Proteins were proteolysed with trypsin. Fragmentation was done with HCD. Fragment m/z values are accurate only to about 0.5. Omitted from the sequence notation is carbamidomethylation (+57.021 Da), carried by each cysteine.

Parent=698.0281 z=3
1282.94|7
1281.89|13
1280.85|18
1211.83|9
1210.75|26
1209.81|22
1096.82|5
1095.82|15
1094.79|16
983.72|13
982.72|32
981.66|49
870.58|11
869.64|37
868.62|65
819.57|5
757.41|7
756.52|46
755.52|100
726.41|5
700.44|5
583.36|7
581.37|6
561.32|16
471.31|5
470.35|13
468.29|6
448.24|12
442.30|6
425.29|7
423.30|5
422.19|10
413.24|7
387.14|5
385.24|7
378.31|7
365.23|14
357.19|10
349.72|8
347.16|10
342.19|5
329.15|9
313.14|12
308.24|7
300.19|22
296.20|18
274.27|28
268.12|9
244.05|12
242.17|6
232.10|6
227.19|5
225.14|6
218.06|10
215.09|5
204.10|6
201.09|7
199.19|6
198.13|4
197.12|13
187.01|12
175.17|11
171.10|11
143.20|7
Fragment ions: 175.17: y1 | 448.24: y3 | 561.32: y4 | 755.52: y6 | 378.31: y6 2+ | 868.62: y7 | 981.66: y8 | 1094.79: y9 | 1209.81: y10 | 1280.85: y11 | 225.14: b2 | 296.20: b3 | 442.30: b9 2+ | 756.52: y6 M+1 | 869.64: y7 M+1 | 982.72: y8 M+1 | 1281.89: y11 M+1
Peptide candidates:
1. [-17.0265]-QLACGEGLADLIIGHLCIR: secure, 99%
PTMs: cyclisation to pyroglutamate on the N-terminus; Error: +0.9 ppm; Matched intensity: 53%; Backbone bonds with an ion: 11 of 18; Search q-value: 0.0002; Observed mass: 2091.062 Da; Order taken from the database: Q1-L2, C4-L8, G14-H15, C17-I18